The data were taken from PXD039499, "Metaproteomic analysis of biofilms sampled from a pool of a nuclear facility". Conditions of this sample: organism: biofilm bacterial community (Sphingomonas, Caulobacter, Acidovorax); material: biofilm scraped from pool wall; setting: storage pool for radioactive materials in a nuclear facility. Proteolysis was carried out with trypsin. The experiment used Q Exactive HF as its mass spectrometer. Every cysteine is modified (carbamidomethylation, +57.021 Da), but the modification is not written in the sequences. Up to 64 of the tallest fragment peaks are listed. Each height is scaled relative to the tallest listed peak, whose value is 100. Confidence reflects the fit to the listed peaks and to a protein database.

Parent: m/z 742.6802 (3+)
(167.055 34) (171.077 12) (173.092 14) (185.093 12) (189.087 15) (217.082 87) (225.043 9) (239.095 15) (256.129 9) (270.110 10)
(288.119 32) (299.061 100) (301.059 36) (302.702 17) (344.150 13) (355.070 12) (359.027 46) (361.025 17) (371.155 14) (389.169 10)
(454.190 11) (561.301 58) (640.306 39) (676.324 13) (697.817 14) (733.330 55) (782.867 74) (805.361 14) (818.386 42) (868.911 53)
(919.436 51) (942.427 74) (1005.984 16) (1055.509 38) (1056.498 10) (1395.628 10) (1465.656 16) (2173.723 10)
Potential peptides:
1. TDATTTAVADSHLHEDGSIER: high, 99%
Mods: none
Calculated monoisotopic mass: 2225.0196 Da
Error: -0.4 ppm
Share of listed intensity explained: 65%
Bonds covered: 14 of 20
Order taken from the database: T1-D2, S11-H12, G17-R21
What each peak is:
  217.082 b2+
  782.867 y14++
  942.427 y8+
  561.301 y5+
  733.330 y13++
  868.911 y16++
  919.436 y17++
  818.386 y15++
  640.306 y11++
  1055.509 y9+
  288.119 b3+
  1465.656 y13+
  189.087 a2+
  697.817 y12++
  371.155 b4-H2O+
  805.361 y7+
  173.092 internal AT
  676.324 y6+
  389.169 b4+
  270.110 b3-H2O+